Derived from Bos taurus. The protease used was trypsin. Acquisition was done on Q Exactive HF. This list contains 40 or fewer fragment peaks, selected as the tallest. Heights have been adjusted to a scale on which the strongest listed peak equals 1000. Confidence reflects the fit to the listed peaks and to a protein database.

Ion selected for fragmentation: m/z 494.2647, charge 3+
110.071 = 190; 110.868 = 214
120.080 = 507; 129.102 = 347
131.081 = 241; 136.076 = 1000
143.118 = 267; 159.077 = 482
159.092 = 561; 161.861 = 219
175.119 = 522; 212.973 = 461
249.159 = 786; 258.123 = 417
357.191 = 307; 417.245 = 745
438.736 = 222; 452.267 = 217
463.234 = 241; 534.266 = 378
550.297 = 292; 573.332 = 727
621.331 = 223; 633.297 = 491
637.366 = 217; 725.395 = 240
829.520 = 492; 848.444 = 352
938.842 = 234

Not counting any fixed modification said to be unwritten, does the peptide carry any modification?
No.

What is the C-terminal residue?
R (arginine).

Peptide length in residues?
It contains 13 residues.

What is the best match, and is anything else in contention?
LYWAVSSTGVIER (very strong)

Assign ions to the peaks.
136.076 (Imm-Y), 249.159 (a2), 417.245 (y3), 573.332 (y5), 159.092 (Imm-W), 175.119 (y1), 159.077 (internal TG), 258.123 (internal WA), 534.266 (b4), 848.444 (y8), 357.191 (internal WAV), 131.081 (internal TG-CO), 463.234 (b3)

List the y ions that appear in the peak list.
y1, y3, y5 and y8.

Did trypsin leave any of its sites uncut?
None present.